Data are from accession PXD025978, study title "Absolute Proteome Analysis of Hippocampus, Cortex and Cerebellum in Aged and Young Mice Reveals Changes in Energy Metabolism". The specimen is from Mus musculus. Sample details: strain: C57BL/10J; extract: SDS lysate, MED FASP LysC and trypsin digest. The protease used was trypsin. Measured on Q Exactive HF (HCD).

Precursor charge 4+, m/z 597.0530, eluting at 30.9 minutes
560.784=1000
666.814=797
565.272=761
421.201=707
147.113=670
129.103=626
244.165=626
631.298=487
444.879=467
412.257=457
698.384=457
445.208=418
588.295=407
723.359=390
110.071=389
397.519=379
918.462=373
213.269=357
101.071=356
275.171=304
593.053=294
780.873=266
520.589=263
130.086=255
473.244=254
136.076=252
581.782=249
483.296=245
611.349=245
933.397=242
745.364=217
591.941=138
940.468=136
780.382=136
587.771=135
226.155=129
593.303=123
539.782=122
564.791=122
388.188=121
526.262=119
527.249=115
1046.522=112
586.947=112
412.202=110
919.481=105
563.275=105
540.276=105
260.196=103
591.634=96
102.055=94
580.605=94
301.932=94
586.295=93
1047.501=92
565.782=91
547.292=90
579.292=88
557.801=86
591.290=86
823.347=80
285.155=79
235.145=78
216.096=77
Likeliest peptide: ERQSPFHGNHAAINQSQAPAPK
Posterior probability: 99%
Mods: none
Elemental formula: C102H157N35O32
Calculated mass: 2384.1734 Da
Precursor error: +4.0 ppm
Share of listed intensity explained: 52%
Bond coverage: 14 of 21
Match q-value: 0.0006
Taxon: Mus musculus
Neutral mass: 2384.183 Da
Order not shown by the fragments: R2-F6, H7-N9, P19-A20
Marked peaks: imm Q at 101.071, a1 at 102.055, imm H at 110.071, y1-H2O at 129.103, y1-NH3 at 130.086, y1 at 147.113, y2-H2O at 226.155, y2 at 244.165, b10^3 at 397.519, y4 at 412.257, b11^3 at 421.201, b12^3 at 444.879, y5 at 483.296, b14^3 at 520.589, b9^2 at 527.249, b15^3 at 563.275, y21^4 at 564.791, y6 at 611.349, b11^2 at 631.298, b12^2 at 666.814, y7 at 698.384, b13^2 at 723.359, b6 at 745.364, b14^2 at 780.382